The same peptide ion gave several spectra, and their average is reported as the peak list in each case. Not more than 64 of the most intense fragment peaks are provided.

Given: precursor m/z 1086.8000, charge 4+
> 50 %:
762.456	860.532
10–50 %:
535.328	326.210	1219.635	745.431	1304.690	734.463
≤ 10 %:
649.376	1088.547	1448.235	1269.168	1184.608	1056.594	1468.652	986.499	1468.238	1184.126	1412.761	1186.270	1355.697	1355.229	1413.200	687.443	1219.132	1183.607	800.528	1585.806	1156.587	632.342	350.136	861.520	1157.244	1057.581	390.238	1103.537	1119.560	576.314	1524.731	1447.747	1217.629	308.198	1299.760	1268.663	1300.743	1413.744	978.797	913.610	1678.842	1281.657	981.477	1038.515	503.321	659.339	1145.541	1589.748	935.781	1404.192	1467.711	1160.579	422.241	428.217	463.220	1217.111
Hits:
  AYDLLTLAQGEFQADTAVAGLQAAYARDENDEFVKATVIR 60%
Identified fragments: b3 350.136; b4 463.220; b5 576.314; b6-H2O 659.339; y6 687.443; y21^2 1183.607; y21^2 13C 1184.126; y22^2 1219.132; y22^2 13C 1219.635; y23^2 1268.663; y23^2 13C 1269.168; y27^2 1447.747; y27^2 13C 1448.235

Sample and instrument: Source species: Escherichia coli. Peptide fragmentation: HCD.